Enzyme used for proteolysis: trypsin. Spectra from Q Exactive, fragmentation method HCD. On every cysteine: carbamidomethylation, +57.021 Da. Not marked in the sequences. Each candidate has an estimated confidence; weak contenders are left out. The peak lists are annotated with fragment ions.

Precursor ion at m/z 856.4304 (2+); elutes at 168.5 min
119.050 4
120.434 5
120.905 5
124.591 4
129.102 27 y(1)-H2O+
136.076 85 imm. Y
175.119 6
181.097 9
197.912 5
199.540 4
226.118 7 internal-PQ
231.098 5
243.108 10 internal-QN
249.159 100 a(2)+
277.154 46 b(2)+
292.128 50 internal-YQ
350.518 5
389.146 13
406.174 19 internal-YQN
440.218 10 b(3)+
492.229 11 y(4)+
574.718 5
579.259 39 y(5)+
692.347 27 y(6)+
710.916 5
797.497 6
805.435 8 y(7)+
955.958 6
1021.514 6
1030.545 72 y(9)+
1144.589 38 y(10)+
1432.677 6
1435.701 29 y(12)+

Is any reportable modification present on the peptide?
No, there is none to report.

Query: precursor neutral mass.
1710.846 Da, found by subtracting 1.00728 from the m/z and multiplying the difference by 2.

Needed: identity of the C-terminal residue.
K, lysine.

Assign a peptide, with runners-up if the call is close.
1. YIYQNPQLLSSEEK: very strong, 99%

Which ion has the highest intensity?
At m/z 249.159 the ion is a(2)+, which denotes the first 2 residues (YI), charge 1+, minus CO.